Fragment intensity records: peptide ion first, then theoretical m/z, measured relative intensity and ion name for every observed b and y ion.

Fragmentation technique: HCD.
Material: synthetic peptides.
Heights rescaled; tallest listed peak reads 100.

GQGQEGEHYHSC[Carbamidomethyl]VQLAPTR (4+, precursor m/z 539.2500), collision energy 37
175.119,28.39 = y1
186.087,52.05 = b2
187.113,16.49 = y3^2
222.632,2.91 = y4^2
243.109,4.36 = b3
276.167,5.87 = y2
343.203,2.78 = y6^2
373.219,100.00 = y3
444.257,55.62 = y4
557.341,53.96 = y5
605.747,4.08 = b11^2
685.399,25.61 = y6
685.763,6.56 = b12^2
686.274,4.27 = b7
734.859,3.88 = y12^2
735.297,7.16 = b13^2
784.468,6.70 = y7
799.326,6.87 = b14^2
827.891,6.08 = y14^2
892.413,9.26 = y15^2
944.498,3.93 = y8
1031.530,6.96 = y9
1168.589,6.27 = y10
1331.652,3.69 = y11

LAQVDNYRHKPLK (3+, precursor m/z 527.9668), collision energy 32
147.113,17.82 = y1
185.128,29.71 = b2
313.187,7.67 = b3
357.250,30.49 = y3
585.823,16.39 = y9^2
635.357,52.34 = y10^2
641.325,8.85 = b6
699.386,100.00 = y11^2
734.905,93.99 = y12^2

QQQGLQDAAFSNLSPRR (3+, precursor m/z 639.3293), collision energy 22
257.124,13.51 = b2
385.183,3.09 = b3
488.770,4.16 = y8^2
524.288,3.17 = y9^2
559.807,11.74 = y10^2
617.320,30.22 = y11^2
681.350,100.00 = y12^2
737.892,16.77 = y13^2
766.402,81.54 = y14^2
830.432,58.84 = y15^2

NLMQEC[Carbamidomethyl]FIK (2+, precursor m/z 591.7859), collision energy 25
147.113,9.98 = y1
228.134,45.14 = b2
260.197,8.17 = y2
359.175,16.09 = b3
407.265,4.20 = y3
412.702,1.56 = y6^2
478.222,14.12 = y7^2
487.233,1.43 = b4
534.764,6.84 = y8^2
567.296,9.91 = y4
616.276,1.80 = b5
696.339,18.03 = y5
776.307,0.56 = b6
824.397,46.92 = y6
923.375,1.17 = b7
955.438,100.00 = y7
1036.459,1.15 = b8
1068.522,1.53 = y8

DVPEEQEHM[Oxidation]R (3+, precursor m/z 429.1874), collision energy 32
175.119,30.22 = y1
215.103,45.29 = b2
322.154,18.70 = y2
423.182,14.45 = y6^2
459.213,32.23 = y3
487.703,60.69 = y7^2
536.230,100.00 = y8^2
570.241,12.52 = b5
588.256,28.10 = y4
716.314,14.04 = y5
845.357,53.37 = y6
974.400,36.28 = y7

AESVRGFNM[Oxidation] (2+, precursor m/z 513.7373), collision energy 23
166.053,39.67 = y1
201.087,55.03 = b2
280.096,22.06 = y2
288.119,8.11 = b3
387.187,1.96 = b4
413.697,18.10 = y7^2
427.165,1.14 = y3
431.214,1.27 = b8^2
478.219,6.90 = y8^2
484.186,7.70 = y4
543.289,13.34 = b5
600.310,2.75 = b6
640.287,16.32 = y5
739.356,12.56 = y6
747.378,21.35 = b7
826.388,100.00 = y7
861.421,36.96 = b8
955.430,2.26 = y8

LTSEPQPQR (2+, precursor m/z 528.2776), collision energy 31
175.119,5.26 = y1
215.139,22.47 = b2
302.171,0.81 = b3
303.178,0.72 = y2
313.174,25.39 = y5^2
377.696,0.48 = y6^2
400.230,22.30 = y3
431.214,3.84 = b4
471.736,0.86 = y8^2
528.289,22.02 = y4
625.342,100.00 = y5
656.325,1.10 = b6
754.384,9.28 = y6
841.416,68.95 = y7
881.436,0.50 = b8
942.464,16.43 = y8